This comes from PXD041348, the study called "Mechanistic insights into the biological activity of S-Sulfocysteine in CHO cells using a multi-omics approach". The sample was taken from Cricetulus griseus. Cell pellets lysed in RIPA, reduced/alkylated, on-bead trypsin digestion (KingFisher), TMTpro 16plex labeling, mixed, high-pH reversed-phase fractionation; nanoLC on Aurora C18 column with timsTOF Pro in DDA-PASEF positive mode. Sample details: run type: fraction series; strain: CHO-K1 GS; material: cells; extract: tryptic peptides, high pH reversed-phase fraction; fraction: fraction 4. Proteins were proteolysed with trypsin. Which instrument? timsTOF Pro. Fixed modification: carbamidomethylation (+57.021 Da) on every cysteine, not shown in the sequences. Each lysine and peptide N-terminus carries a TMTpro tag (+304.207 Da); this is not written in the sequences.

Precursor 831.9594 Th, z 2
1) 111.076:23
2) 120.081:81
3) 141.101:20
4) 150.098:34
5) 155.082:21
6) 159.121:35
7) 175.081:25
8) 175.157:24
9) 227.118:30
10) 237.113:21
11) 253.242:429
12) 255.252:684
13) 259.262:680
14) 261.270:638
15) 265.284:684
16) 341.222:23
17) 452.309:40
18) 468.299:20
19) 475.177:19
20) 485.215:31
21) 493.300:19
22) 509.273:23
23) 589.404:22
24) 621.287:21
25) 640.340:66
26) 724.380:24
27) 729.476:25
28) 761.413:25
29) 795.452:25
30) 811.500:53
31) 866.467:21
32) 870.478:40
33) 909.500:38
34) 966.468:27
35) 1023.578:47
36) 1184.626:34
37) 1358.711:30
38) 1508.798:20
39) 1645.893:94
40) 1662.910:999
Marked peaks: Imm-F = 120.081, b3 = 640.340, y4 = 811.500, y5-NH3 = 909.500, b6 = 966.468, y6 = 1023.578, p = 1662.910
Candidates:
1. GMFPDNFVK, probability 90%
Chemical formula: C65[13C]14H121N13[15N]4O19S
Precursor mass error: -3.2 ppm
Protein match: SH3 domain-containing kinase-binding protein 1 (Cd2ap, A0A8C2QK57)
Observed mass: 1661.904 Da